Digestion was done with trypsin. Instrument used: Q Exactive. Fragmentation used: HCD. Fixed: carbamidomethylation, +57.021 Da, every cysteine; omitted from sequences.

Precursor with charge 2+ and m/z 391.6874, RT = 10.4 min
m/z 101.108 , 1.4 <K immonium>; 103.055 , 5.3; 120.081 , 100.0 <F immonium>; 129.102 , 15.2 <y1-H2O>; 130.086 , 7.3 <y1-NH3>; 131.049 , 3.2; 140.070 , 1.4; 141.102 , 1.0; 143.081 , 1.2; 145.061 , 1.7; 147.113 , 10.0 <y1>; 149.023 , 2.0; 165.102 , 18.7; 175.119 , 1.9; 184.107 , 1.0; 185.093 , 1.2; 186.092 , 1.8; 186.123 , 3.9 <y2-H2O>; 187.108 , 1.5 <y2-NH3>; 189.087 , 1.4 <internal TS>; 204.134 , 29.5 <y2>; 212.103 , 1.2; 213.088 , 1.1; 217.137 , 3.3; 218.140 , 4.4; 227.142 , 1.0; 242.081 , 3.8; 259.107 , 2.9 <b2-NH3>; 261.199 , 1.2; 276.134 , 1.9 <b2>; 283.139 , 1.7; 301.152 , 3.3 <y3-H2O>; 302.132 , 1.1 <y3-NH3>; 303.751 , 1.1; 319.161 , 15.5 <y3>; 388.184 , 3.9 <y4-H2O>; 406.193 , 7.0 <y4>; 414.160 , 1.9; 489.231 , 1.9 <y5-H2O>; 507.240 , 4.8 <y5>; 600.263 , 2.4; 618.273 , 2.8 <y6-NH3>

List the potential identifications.
- FQTSN[Deamidated]GK (near certain)